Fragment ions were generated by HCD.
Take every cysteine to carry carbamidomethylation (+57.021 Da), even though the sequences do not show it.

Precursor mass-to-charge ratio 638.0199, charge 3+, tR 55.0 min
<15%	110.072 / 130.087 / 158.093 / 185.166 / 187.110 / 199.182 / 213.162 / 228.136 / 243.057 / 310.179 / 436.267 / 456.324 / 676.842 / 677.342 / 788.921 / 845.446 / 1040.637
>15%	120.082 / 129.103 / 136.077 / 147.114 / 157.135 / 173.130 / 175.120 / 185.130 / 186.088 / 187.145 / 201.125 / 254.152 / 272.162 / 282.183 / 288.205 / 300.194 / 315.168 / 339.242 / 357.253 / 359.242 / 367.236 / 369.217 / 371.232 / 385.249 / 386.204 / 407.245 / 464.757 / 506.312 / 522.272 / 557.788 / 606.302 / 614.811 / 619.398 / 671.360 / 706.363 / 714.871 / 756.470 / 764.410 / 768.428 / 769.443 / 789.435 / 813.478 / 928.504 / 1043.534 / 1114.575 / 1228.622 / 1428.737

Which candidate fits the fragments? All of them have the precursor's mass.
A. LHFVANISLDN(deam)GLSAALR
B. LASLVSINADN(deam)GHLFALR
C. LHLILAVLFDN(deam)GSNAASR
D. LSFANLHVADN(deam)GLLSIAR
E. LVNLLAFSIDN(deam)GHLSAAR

Option B.

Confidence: confident
Matched peaks: {"H immonium": 110.072, "F immonium": 120.082, "a2": 157.135, "y1-NH3": 158.093, "internal SL-CO": 173.130, "y1": 175.120, "b2": 185.130, "internal LV-CO": 185.166, "internal NA": 186.088, "internal VS": 187.110, "internal SL": 201.125, "internal LV": 213.162, "internal IN": 228.136, "b3-H2O": 254.152, "b3": 272.162, "internal SLV-H2O": 282.183, "y2": 288.205, "internal SLV": 300.194, "internal SIN": 315.168, "a4": 357.253, "y3": 359.242, "b4-H2O": 367.236, "internal ASLV": 371.232, "b4": 385.249, "internal SINA": 386.204, "y7(2+)": 407.245, "y8(2+)": 464.757, "y4": 506.312, "y9(2+)": 522.272, "y10(2+)": 557.788, "y11-NH3(2+)": 606.302, "y11(2+)": 614.811, "y5": 619.398, "y12(2+)": 671.360, "y13-NH3(2+)": 706.363, "y13(2+)": 714.871, "y14(2+)": 764.410, "y7": 813.478, "y8": 928.504, "y9": 1043.534, "y10": 1114.575, "y11": 1228.622, "y13": 1428.737}